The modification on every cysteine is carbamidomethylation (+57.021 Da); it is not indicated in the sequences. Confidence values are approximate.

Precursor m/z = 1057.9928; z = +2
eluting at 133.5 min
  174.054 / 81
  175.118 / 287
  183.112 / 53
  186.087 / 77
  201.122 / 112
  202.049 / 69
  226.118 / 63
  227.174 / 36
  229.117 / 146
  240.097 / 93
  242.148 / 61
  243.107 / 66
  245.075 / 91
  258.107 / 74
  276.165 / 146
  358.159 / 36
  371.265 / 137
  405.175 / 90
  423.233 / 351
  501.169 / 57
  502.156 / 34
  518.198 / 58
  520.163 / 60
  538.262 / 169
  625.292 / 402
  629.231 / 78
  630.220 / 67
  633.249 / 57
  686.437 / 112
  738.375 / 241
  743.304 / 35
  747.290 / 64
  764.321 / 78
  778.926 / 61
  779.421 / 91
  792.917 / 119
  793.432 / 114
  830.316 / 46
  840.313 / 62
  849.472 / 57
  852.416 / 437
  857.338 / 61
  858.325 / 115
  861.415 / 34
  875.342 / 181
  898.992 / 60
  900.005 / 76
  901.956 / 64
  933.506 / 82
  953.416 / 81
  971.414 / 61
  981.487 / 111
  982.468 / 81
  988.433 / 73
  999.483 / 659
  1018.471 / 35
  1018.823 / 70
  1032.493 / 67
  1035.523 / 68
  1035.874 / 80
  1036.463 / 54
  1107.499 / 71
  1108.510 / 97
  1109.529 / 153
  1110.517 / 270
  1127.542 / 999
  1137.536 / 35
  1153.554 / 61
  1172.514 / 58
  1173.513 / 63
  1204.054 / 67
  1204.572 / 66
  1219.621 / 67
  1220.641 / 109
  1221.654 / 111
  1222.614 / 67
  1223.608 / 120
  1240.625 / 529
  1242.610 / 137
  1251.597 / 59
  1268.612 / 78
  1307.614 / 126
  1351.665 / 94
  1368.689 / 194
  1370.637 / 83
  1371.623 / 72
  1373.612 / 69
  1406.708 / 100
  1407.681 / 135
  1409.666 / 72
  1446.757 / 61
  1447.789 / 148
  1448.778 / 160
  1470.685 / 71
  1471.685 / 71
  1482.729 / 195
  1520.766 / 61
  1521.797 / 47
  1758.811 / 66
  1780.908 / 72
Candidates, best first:
  LDEGW(diox)NQIQFNLSDFTR (confidence 0.90)
Precursor error: +0.3 ppm
Matched intensity: 56%
Bond coverage: 14 of 16
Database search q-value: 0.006
Measured neutral mass: 2113.971 Da
Marked peaks: 175.118 y1; 201.122 a2; 229.117 b2; 242.148 internal QI; 243.107 internal NQ; 245.075 internal DE; 276.165 y2; 358.159 b3; 423.233 y3; 518.198 internal GW(diox)NQ; 520.163 internal DEGW(diox); 538.262 y4; 625.292 y5; 633.249 b5; 738.375 y6; 747.290 b6; 852.416 y7; 857.338 b7-H2O; 858.325 b7-NH3; 875.342 b7; 971.414 b8-NH3; 988.433 b8; 999.483 y8; 1109.529 y9-H2O; 1110.517 y9-NH3; 1127.542 y9; 1222.614 y10-H2O; 1223.608 y10-NH3; 1240.625 y10; 1351.665 y11-NH3; 1368.689 y11; 1482.729 y12

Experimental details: The digestion used trypsin. Mass spectrometer: Q Exactive.